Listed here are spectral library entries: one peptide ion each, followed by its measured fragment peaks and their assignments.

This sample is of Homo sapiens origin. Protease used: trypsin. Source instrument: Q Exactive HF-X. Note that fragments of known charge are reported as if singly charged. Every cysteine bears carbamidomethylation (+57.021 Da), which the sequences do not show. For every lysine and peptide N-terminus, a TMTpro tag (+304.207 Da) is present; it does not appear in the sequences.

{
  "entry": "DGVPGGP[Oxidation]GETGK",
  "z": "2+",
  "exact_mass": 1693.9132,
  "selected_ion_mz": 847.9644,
  "mz_array": [212.103, 230.170, 232.177, 233.180, 300.119, 305.214, 323.225, 382.172, 388.288, 420.242, 449.270, 451.320, 477.263, 483.221, 508.342, 511.214, 548.337, 558.322, 576.332, 594.253, 609.390, 612.263, 648.388, 669.283, 673.385, 687.295, 719.424, 730.406, 738.433, 753.380, 768.415, 787.427, 795.454, 815.390, 887.425, 890.434, 908.501, 945.457, 957.467, 958.459, 959.461, 962.472, 963.476, 964.478, 965.466, 965.533, 1022.545, 1083.573, 1086.539, 1101.586, 1119.598, 1187.585, 1218.666, 1275.688, 1390.714, 1465.759, 1516.775, 1519.791, 1521.789, 1532.798, 1534.791, 1538.804, 1676.903, 1694.921],
  "intensity_array": [14, 140, 21, 59, 24, 69, 16, 15, 32, 238, 15, 86, 403, 15, 167, 47, 524, 17, 681, 24, 199, 29, 18, 17, 17, 19, 28, 55, 19, 13, 25, 67, 23, 39, 25, 47, 212, 15, 13, 36, 113, 30, 57, 66, 25, 128, 105, 19, 42, 74, 999, 18, 15, 77, 22, 24, 20, 15, 28, 82, 126, 309, 23, 356],
  "ann": ["internal PGG", "", "", "", "internal P[Oxidation]GE", "cleaved tag", "", "internal PGGP[Oxidation]G", "", "b1", "a2", "y1", "b2", "", "y2", "internal PGGP[Oxidation]GE", "a3", "b3-H2O", "b3", "", "y3", "", "", "", "b4", "", "", "b5", "y4", "", "", "b6", "y5", "", "", "", "y6", "", "", "", "", "", "", "", "", "", "y8", "", "b9", "y9-H2O", "y9", "b10", "y10", "y11", "", "", "", "", "", "", "", "", "", "prec"]
}
How sure: 90%

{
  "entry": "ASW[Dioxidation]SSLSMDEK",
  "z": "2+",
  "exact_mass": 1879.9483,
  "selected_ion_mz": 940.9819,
  "mz_array": [110.072, 138.055, 175.119, 178.166, 204.087, 230.170, 232.177, 233.180, 255.145, 272.172, 288.203, 300.448, 305.214, 323.225, 348.257, 376.252, 386.215, 388.288, 404.283, 434.257, 451.320, 463.284, 480.311, 533.285, 562.352, 580.364, 604.364, 653.358, 670.342, 681.354, 695.390, 740.390, 768.387, 783.427, 826.429, 835.374, 837.407, 855.419, 895.454, 913.463, 931.976, 948.462, 950.489, 968.502, 991.504, 1017.482, 1026.543, 1037.523, 1055.533, 1113.581, 1130.564, 1168.562, 1186.572, 1200.609, 1301.600, 1401.652, 1430.642, 1505.710, 1576.748, 1651.787, 1702.816, 1705.816, 1719.823, 1724.834],
  "intensity_array": [108, 114, 199, 52, 46, 522, 105, 206, 56, 222, 50, 84, 389, 177, 207, 486, 147, 127, 52, 46, 587, 167, 177, 99, 64, 610, 66, 48, 241, 183, 265, 75, 147, 120, 223, 49, 90, 353, 55, 399, 68, 129, 84, 286, 90, 104, 146, 118, 270, 90, 55, 68, 57, 80, 422, 136, 141, 106, 123, 58, 59, 226, 750, 999],
  "ann": ["", "", "", "", "", "", "", "", "", "", "", "", "cleaved tag", "", "a1", "b1", "", "", "", "", "y1", "b2", "", "", "y2-H2O", "y2", "", "a3", "", "b3", "y3", "a4", "b4", "", "y4", "", "b5-H2O", "b5", "y5-H2O", "y5", "prec-H2O++", "", "b6-H2O", "b6", "", "", "y6", "b7-H2O", "b7", "y7", "", "b8-H2O", "b8", "y8", "b9", "y9-NH3", "b10", "y10", "", "", "", "", "", ""]
}
How sure: 90%